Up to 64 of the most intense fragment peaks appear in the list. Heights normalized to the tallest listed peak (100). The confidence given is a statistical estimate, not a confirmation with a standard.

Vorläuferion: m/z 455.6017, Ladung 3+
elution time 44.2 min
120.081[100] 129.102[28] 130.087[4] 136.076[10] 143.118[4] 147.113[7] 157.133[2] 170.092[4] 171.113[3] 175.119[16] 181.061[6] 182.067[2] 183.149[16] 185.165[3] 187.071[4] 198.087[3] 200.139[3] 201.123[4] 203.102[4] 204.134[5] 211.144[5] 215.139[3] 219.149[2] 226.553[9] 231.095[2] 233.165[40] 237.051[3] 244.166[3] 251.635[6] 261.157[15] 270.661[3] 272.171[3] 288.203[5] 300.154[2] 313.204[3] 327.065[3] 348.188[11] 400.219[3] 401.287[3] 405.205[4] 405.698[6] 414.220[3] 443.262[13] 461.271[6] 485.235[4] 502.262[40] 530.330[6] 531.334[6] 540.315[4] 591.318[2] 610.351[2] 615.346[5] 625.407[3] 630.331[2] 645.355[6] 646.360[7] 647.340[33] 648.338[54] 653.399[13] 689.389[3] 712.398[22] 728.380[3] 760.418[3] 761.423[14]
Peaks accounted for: 175.119 y1, 200.139 b2, 251.635 y4²⁺, 270.661 b6²⁺, 348.188 y6-NH3²⁺, 405.205 y3, 443.262 b5, 485.235 y4-NH3, 502.262 y4, 540.315 b6, 615.346 y5, 625.407 a7, 653.399 b7, 712.398 y6
Proposed peptide: AKVSGPIPLPTER (0.99)
Modified residues: none | Elemental formula: C61H105N17O18 | Precursor error: +0.7 ppm | Intensity explained: 24% | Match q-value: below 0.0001 | Taxon: Fervidobacterium pennivorans | Observed mass: 1363.783 Da

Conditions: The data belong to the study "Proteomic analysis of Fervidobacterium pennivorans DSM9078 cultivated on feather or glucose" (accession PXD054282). The sample comes from Fervidobacterium pennivorans DSM 9078. Recorded for this sample: strain: DSM 9078; genome: CP003260. The protein sample was treated with trypsin for digestion. MS/MS acquired on Orbitrap Exploris 480.